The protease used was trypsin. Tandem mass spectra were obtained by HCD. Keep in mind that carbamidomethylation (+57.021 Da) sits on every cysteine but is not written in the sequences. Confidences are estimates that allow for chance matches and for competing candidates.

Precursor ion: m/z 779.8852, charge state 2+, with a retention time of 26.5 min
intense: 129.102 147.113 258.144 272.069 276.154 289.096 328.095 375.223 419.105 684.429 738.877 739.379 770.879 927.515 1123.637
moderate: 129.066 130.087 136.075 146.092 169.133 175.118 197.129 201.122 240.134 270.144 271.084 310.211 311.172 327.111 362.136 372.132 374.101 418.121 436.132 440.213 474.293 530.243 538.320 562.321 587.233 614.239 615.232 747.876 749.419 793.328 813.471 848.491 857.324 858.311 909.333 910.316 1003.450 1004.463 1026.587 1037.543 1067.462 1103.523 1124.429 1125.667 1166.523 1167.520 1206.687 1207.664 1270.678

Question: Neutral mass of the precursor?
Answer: Neutral mass = 2 × (m/z − 1.00728) = 1557.756 Da.

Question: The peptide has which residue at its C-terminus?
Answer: Residue: lysine (K).

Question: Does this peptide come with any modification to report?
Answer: Yes. To be listed: oxidation on M3.

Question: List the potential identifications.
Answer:
1. QCM(ox)PVNEPIVVEK, 0.99

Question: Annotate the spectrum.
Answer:
y1-H2O: 129.102
y1-NH3: 130.087
y1: 147.113
int(PV-CO): 169.133
int(PV): 197.129
y2-H2O: 258.144
b2-H2O: 271.084
b2-NH3: 272.069
y2: 276.154
b2: 289.096
int(PIV): 310.211
int(PVN): 311.172
b3-CH4SO: 372.132
y3: 375.223
b3-H2O: 418.121
b3-NH3: 419.105
b3: 436.132
int(PVNE): 440.213
y4: 474.293
int(PIVVE): 538.320
y10^2+: 562.321
b5-H2O: 614.239
b5-NH3: 615.232
y6: 684.429
p-H2O^2+: 770.879
y7: 813.471
b7-H2O: 857.324
b7-NH3: 858.311
y8: 927.515
y9: 1026.587
b9-H2O: 1067.462
y10: 1123.637
b10-H2O: 1166.523
b10-NH3: 1167.520
y11: 1270.678

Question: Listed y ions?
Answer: y1, y2, y3, y4, y6, y7, y8, y9, y10 and y11.

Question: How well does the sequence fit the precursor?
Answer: The calculated value is m/z 779.8838, and the resulting error is +1.8 ppm.